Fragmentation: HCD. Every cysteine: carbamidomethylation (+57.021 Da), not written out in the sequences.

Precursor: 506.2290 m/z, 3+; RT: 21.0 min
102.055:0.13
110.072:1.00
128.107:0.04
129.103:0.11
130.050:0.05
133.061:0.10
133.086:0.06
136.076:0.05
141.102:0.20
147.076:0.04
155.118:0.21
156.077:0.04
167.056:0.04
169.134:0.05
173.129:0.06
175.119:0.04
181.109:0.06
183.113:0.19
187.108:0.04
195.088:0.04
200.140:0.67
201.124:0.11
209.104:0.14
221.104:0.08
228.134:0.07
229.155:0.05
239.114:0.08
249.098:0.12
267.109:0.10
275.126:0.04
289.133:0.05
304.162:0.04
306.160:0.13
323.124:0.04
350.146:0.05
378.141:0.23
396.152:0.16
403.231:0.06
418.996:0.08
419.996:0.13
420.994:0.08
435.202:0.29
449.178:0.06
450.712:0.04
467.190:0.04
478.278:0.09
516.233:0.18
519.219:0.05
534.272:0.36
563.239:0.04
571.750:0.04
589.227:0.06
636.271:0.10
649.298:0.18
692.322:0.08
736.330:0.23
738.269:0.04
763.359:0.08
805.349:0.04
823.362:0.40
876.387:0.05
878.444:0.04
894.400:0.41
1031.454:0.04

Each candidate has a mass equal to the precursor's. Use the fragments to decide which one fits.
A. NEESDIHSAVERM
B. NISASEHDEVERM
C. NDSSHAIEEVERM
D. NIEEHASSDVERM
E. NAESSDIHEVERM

Candidate D: NIEEHASSDVERM.

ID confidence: 0.99
Marked peaks: 102.055 [immonium E], 110.072 [immonium H], 181.109 [internal HA-CO], 200.140 [a2], 209.104 [internal HA], 228.134 [b2], 239.114 [internal EH-CO], 249.098 [internal EH-H2O], 267.109 [internal EH], 289.133 [y2-NH3], 306.160 [y2], 378.141 [internal EEH-H2O], 396.152 [internal EEH], 435.202 [y3], 467.190 [internal EEHA], 516.233 [y9²⁺], 534.272 [y4], 571.750 [y10-H2O²⁺], 636.271 [y11-H2O²⁺], 649.298 [y5], 736.330 [y6], 805.349 [y7-H2O], 823.362 [y7], 876.387 [y8-H2O], 894.400 [y8], 1031.454 [y9]